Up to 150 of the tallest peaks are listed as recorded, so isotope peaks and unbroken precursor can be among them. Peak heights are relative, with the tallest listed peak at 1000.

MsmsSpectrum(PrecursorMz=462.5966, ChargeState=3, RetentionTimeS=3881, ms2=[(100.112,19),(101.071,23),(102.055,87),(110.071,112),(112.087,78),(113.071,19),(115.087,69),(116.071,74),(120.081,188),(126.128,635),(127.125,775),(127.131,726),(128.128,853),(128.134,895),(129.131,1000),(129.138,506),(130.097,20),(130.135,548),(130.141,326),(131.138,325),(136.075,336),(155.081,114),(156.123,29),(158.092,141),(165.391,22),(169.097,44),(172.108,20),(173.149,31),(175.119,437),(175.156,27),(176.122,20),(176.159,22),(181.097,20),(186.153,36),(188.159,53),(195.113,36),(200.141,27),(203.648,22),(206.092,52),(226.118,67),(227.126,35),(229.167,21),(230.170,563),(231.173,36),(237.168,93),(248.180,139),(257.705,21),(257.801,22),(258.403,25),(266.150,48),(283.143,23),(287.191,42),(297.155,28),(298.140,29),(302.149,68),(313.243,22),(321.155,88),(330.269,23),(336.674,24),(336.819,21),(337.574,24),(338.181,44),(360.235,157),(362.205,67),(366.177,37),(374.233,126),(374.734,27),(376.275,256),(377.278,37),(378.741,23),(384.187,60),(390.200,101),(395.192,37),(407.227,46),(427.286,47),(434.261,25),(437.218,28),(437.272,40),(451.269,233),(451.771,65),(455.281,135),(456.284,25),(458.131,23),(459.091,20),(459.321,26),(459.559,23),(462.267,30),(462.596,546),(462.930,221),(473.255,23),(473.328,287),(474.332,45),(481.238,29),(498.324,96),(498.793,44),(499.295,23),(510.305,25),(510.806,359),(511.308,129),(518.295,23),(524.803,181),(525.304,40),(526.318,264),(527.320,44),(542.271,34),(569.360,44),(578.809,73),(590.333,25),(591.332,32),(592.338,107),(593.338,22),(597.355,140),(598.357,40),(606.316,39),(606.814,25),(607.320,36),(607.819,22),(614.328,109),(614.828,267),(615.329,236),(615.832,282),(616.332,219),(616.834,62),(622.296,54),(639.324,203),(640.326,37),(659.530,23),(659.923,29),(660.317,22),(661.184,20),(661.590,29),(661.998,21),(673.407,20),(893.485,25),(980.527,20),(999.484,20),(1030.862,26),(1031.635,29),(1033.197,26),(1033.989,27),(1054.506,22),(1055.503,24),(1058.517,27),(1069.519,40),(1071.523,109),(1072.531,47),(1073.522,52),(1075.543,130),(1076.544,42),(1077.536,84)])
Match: (tmt)-C(cam)K(tmt)PGFYR
Reliability: 99%
PTMs: a TMT 6/10/11-plex tag on the N-terminus, carbamidomethylation on C1 and a TMT 6/10/11-plex tag on K2
Theoretical neutral mass: 1384.7691 Da
Bond coverage: 6 of 6
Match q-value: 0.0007
Protein match: Netrin-4 (Ntn4, Q9JI33)
Residues: 374-380
Precursor neutral mass: 1384.768 Da
Order not shown by the fragments: none
Interpreted peaks:
112.087 → Imm-R-NH3
120.081 → Imm-F
126.128 → reporter ion
127.125 → reporter ion
127.131 → reporter ion
128.128 → reporter ion
128.134 → reporter ion
129.131 → reporter ion
129.138 → reporter ion
130.135 → reporter ion
130.141 → reporter ion
131.138 → reporter ion
136.075 → Imm-Y
158.092 → y1-NH3
175.119 → y1
176.122 → y1 M+1
230.170 → whole tag
231.173 → whole tag M+1
302.149 → internal-PGF
321.155 → y2-NH3
338.181 → y2
362.205 → a1
374.233 → b2²⁺
374.734 → b2²⁺ M+1
390.200 → b1
451.269 → b4²⁺
451.771 → b4²⁺ M+1
462.596 → parent³⁺
462.930 → parent³⁺ M+1
498.793 → y6²⁺
499.295 → y6²⁺ M+1
524.803 → b5²⁺
525.304 → b5²⁺ M+1
542.271 → y4
622.296 → y5-NH3
639.324 → y5
640.326 → y5 M+1
Apparently also in the isolation window: (tmt)-GPAAAPGAASPPAEPK(tmt) [z=4] - y1 376.275, b3 455.281, y2 473.328, b4 526.318, b5 597.355, y4 673.407

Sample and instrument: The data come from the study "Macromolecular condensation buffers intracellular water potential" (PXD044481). The biological source of the sample is Mus musculus. Experimental condition: material: primary lung fibroblasts; tmt channels: control, hypoosmotic, hyperosmotic, low temperature, high temperature (duplicates) mixed in one run. Proteins were digested with trypsin. The instrument was Q Exactive, and the fragmentation method was HCD.